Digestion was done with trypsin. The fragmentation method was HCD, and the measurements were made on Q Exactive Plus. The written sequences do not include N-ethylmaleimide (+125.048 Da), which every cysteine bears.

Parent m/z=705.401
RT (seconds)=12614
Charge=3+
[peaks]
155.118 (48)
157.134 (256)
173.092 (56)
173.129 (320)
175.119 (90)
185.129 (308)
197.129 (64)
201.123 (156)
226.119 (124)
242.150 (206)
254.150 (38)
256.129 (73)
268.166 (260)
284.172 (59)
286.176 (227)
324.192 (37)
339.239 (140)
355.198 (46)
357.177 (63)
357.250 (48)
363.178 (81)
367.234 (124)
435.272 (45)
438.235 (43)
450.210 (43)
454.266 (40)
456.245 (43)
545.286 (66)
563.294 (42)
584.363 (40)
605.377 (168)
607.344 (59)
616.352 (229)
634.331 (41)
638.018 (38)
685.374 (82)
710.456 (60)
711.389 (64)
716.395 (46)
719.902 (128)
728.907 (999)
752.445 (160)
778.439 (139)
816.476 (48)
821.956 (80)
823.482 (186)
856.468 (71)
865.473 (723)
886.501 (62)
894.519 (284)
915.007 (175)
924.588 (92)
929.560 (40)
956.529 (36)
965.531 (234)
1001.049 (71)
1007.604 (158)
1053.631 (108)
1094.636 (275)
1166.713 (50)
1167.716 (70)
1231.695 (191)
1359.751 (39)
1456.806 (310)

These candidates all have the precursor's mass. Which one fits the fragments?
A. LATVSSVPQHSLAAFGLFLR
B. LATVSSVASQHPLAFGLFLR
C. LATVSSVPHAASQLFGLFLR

A, sequence LATVSSVPQHSLAAFGLFLR.

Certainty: strong
Identified fragments: 157.134 = a2; 173.092 = AT internal; 173.129 = TV-CO internal; 175.119 = y1; 185.129 = b2; 197.129 = VP internal; 201.123 = TV internal; 226.119 = PQ internal; 268.166 = b3-H2O; 286.176 = b3; 363.178 = PQH internal; 367.234 = b4-H2O; 435.272 = y3; 450.210 = PQHS internal; 454.266 = b5-H2O; 545.286 = b11-H2O(2+); 563.294 = PQHSL internal; 605.377 = y5; 607.344 = y11-H2O(2+); 616.352 = y11(2+); 634.331 = PQHSLA internal; 719.902 = y13-H2O(2+); 728.907 = y13(2+); 752.445 = y6; 778.439 = y14(2+); 821.956 = y15(2+); 823.482 = y7; 856.468 = y16-H2O(2+); 865.473 = y16(2+); 894.519 = y8; 915.007 = y17(2+); 956.529 = y18-H2O(2+); 965.531 = y18(2+); 1001.049 = y19(2+); 1007.604 = y9; 1094.636 = y10; 1231.695 = y11; 1359.751 = y12; 1456.806 = y13